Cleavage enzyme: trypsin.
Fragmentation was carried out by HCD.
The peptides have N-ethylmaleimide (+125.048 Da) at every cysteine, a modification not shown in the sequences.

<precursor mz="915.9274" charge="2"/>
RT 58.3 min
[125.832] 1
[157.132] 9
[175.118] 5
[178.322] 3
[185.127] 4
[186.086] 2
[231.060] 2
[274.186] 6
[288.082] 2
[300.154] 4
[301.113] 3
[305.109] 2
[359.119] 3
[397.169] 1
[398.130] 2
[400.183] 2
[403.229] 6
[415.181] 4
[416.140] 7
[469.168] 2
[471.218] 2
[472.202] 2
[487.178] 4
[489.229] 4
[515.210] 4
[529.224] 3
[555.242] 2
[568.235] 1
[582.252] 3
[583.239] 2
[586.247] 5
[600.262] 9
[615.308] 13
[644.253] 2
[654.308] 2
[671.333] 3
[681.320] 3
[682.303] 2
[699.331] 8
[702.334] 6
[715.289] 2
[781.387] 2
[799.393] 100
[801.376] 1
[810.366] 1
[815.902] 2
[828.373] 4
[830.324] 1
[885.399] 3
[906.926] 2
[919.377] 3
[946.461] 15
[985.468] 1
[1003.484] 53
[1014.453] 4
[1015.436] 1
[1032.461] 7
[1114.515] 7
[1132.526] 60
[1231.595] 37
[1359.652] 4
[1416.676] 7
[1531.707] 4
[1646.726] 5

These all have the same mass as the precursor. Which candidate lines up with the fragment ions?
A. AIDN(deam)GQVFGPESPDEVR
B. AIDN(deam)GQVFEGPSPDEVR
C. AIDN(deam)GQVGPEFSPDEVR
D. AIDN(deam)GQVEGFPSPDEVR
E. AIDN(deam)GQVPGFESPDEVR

Pick D, AIDN(deam)GQVEGFPSPDEVR. The b and y ions that match come to 18 for A, 20 for B, 17 for C, 23 for D and 17 for E.

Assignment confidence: firm
Peak identities:
157.132 → a2
175.118 → y1
185.127 → b2
186.086 → int(GQ)
231.060 → int(DN(deam))
274.186 → y2
288.082 → int(DN(deam)G)
300.154 → b3
301.113 → int(N(deam)GQ)
397.169 → b4-H2O
400.183 → int(N(deam)GQV)
403.229 → y3
415.181 → b4
416.140 → int(DN(deam)GQ)
472.202 → b5
582.252 → b6-H2O
583.239 → b6-NH3
600.262 → b6
615.308 → y5
671.333 → a7
681.320 → b7-H2O
682.303 → b7-NH3
699.331 → b7
702.334 → y6
781.387 → y7-H2O
799.393 → y7
810.366 → b8-H2O
828.373 → b8
885.399 → b9
906.926 → precursor-H2O++
946.461 → y8
985.468 → y9-H2O
1003.484 → y9
1014.453 → b10-H2O
1015.436 → b10-NH3
1032.461 → b10
1114.515 → y10-H2O
1132.526 → y10
1231.595 → y11
1359.652 → y12
1416.676 → y13
1531.707 → y14
1646.726 → y15